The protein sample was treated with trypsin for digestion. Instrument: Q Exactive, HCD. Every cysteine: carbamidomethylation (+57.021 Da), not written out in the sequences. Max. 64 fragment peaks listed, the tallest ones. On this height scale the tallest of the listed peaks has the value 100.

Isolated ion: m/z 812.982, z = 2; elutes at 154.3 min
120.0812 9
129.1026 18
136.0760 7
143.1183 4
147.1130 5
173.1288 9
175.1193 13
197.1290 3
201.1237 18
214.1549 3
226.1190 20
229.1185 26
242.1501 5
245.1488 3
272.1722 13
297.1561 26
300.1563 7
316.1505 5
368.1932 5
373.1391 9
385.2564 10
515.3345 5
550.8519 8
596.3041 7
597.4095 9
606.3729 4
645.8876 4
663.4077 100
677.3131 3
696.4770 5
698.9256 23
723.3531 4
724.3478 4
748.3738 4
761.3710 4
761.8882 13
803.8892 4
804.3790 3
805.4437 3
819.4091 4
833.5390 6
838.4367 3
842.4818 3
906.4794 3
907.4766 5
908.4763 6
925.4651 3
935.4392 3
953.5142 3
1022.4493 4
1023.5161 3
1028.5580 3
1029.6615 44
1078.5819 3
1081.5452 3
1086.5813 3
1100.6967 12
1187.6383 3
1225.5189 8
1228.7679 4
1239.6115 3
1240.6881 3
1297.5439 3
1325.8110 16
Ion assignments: y1 = 175.12; internal PV = 197.13; a2 = 201.12; internal PQ = 226.12; b2 = 229.12; y2 = 272.17; internal APQ = 297.16; b3 = 300.16; internal APQA = 368.19; y3 = 385.26; y9²⁺ = 515.33; y10²⁺ = 550.85; b6 = 596.30; y5 = 597.41; y11-NH3²⁺ = 606.37; y12²⁺ = 663.41; y6 = 696.48; y13²⁺ = 698.93; y7 = 833.54; b10 = 1028.56; y9 = 1029.66; y10 = 1100.70; y12 = 1325.81
ID: DIAPQAPVHVLVIPR
Confidence: 99%
Modifications: none; Elemental formula: C75H125N21O19; Monoisotopic mass: 1623.9461 Da; Explained intensity: 66%; Cleavages seen: 10 of 14; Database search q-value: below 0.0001; Neutral mass: 1623.949 Da